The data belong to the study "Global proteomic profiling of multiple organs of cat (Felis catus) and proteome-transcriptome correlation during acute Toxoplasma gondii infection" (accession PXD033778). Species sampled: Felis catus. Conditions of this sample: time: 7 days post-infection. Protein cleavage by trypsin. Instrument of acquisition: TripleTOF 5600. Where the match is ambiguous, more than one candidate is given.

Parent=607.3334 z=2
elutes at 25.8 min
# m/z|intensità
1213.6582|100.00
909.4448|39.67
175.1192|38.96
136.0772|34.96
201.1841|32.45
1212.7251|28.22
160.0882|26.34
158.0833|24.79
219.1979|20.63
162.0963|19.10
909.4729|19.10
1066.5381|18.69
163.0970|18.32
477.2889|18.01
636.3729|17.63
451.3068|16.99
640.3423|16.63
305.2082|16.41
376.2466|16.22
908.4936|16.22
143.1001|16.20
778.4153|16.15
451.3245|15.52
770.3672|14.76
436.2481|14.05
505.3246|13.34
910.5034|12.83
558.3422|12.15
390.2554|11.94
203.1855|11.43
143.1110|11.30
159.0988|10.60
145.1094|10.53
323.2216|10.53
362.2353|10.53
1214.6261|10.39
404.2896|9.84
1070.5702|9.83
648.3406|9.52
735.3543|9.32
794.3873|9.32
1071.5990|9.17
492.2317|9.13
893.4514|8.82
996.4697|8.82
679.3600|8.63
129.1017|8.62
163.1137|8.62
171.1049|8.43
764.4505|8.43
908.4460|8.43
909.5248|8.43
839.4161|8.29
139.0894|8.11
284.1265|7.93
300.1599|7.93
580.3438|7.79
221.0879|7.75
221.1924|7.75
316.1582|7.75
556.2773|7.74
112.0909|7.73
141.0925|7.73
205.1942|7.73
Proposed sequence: [iTRAQ8plex]-MGYNIGVR - high, 90%
Mods: an iTRAQ 8-plex tag on the N-terminus
Formula: C46[13C]7H88N15[15N]O14S
Calculated monoisotopic mass: 1212.6592 Da
Error: -5.7 ppm
Intensity explained: 25%
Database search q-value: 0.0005
From protein: Trafficking protein particle complex 3 (TRAPPC3, A0ABI7YBE8)
Organism: Felis catus
Neutral mass: 1212.652 Da
Order taken from the database: G2-Y3, I5-V7
Labelled peaks:
precursor: 1213.6582
y1: 175.1192
immonium Y: 136.0772
whole tag: 305.2082
y7: 778.4153
b4: 770.3672
b1: 436.2481
y5: 558.3422